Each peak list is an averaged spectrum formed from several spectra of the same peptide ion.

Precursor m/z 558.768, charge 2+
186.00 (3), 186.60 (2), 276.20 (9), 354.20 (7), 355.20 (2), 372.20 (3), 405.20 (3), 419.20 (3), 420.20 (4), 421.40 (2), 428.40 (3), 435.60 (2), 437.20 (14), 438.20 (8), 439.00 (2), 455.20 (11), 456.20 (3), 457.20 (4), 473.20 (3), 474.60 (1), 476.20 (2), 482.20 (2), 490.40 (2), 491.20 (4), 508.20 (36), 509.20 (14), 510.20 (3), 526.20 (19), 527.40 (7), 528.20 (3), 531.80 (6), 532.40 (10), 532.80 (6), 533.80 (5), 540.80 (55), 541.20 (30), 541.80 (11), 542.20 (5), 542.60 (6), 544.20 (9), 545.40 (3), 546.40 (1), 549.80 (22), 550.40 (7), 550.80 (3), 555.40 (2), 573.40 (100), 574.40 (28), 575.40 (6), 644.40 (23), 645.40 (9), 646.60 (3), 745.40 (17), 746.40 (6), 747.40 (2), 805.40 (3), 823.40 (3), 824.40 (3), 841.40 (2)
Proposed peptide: EGGQTAPAETR
Probability correct: 0.99
PTMs: none
Molecular formula: C44H73N15O19
Calculated monoisotopic mass: 1115.5207 Da
Intensity explained: 52%
Bond coverage: 7 of 10
Residues the ladder does not order: E1-G3, T10-R11
Assignments:
y_2: 276.20
y_3: 405.20
y_4: 476.20
y_5: 573.40
y_6: 644.40
y_7: 745.40
y_8^2: 437.20
b_4: 372.20
b_5: 473.20
b_6: 544.20
b_9: 841.40
y_5-H2O: 555.40
b_4-H2O: 354.20
b_5-H2O: 455.20
b_6-H2O: 526.20
b_9-H2O: 823.40
b_9-NH3: 824.40
p-H2O^2: 549.80
y_5 iso1: 574.40
y_6 iso1: 645.40
y_7 iso1: 746.40

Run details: Sample from Danio rerio. MS/MS fragmentation: CID. Fragment m/z values are accurate only to about 0.5.